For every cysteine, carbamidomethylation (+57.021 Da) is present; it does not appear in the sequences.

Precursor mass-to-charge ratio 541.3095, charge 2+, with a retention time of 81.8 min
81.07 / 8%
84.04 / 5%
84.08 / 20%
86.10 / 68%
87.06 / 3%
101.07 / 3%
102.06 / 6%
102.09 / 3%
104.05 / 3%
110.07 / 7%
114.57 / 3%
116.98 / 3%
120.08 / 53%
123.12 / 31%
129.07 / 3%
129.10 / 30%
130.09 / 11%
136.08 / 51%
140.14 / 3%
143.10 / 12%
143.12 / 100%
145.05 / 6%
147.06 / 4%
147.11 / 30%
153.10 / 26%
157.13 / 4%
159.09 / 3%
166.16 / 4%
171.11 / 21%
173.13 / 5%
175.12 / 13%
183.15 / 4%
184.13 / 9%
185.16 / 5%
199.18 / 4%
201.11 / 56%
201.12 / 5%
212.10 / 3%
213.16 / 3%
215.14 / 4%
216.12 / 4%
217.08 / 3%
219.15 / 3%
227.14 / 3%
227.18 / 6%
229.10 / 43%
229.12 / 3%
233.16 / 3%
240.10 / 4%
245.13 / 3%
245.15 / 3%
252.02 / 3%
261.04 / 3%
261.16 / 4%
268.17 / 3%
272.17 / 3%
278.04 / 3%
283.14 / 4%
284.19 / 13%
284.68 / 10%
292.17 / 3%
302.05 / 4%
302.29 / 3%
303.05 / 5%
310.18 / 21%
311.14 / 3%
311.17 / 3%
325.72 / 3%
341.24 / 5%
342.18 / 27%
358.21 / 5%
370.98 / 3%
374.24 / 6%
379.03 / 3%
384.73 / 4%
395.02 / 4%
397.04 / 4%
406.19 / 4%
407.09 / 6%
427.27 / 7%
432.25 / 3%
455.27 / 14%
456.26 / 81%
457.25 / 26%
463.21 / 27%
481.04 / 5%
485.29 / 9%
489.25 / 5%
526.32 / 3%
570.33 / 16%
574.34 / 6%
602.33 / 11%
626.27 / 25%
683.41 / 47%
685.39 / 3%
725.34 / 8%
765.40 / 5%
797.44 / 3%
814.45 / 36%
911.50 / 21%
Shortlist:
* GLPMLIFYK (99%)
Modifications: none
Formula: C54H84N10O11S
Matched intensity: 69%
Backbone bonds with an ion: 7 of 8
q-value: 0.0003
Taxon: Ectocarpus siliculosus
Order not fixed by the main ion series: G1-L2
Labelled peaks:
ion	m/z
K-NH3 immonium	84.08
L/I immonium	86.10
M immonium	104.05
F immonium	120.08
y1-H2O	129.10
y1-NH3	130.09
Y immonium	136.08
a2	143.12
y1	147.11
b2-H2O	153.10
b2	171.11
LI-CO internal	199.18
PM-CO internal	201.11
LI internal	227.18
PM internal	229.10
IF-CO internal	233.16
IF internal	261.16
b3	268.17
FY-CO internal	283.14
y2-H2O	292.17
y2	310.18
FY internal	311.14
LPM internal	342.18
MLI internal	358.21
LIF internal	374.24
LPML internal	455.27
y7^2	456.26
y3	457.25
y4	570.33
PMLIF internal	602.33
y5	683.41
PMLIFY internal	765.40
y6	814.45
y7	911.50

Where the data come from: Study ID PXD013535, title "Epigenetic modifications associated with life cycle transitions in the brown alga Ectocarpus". The material is from Ectocarpus siliculosus. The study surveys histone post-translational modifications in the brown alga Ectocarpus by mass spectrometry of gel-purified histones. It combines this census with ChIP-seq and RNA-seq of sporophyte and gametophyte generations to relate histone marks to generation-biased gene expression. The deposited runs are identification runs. Conditions of this sample: strain: Ec32; material: histones from isolated nuclei; extract: acid-extracted histones, SDS-PAGE gel band, protease digest. Protein cleavage by trypsin. Measured on Q Exactive HF-X (HCD).